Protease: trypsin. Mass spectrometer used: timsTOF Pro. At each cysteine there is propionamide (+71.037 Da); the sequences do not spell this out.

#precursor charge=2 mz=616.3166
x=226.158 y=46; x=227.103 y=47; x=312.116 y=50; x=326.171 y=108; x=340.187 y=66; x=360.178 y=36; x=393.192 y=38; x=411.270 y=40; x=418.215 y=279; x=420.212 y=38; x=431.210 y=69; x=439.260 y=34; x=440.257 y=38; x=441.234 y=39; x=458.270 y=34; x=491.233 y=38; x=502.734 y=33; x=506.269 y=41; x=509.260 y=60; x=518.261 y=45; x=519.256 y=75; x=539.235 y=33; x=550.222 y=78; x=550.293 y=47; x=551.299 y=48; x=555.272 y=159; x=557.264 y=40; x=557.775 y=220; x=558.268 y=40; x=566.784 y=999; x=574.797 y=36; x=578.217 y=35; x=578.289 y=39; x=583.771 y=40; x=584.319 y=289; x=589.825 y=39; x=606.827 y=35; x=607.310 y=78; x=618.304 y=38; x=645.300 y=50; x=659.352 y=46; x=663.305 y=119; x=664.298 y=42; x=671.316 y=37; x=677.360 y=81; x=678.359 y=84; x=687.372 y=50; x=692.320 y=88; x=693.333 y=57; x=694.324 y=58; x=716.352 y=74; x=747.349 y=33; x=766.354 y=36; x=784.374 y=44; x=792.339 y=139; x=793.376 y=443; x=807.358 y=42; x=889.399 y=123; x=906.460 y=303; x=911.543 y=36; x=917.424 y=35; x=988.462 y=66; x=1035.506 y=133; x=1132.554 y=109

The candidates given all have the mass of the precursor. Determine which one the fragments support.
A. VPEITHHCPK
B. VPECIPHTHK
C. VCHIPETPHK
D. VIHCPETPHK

Choose A, VPEITHHCPK. Looking at matched b and y ions, we get 13 for A, 6 for B, 2 for C and 2 for D.

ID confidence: 0.99
Annotated peaks: int(PE) at 227.10, b3 at 326.17, int(PEI) at 340.19, y3 at 418.22, b4 at 439.26, int(PEIT) at 441.23, y8-H2O^2+ at 509.26, y8^2+ at 518.26, int(THHC) at 550.22, y4 at 555.27, y9-H2O^2+ at 557.78, y9-NH3^2+ at 558.27, y9^2+ at 566.78, precursor-H2O^2+ at 607.31, b6-H2O at 659.35, b6 at 677.36, y5 at 692.32, y6 at 793.38, y7 at 906.46, b8 at 988.46, y8 at 1035.51, y9 at 1132.55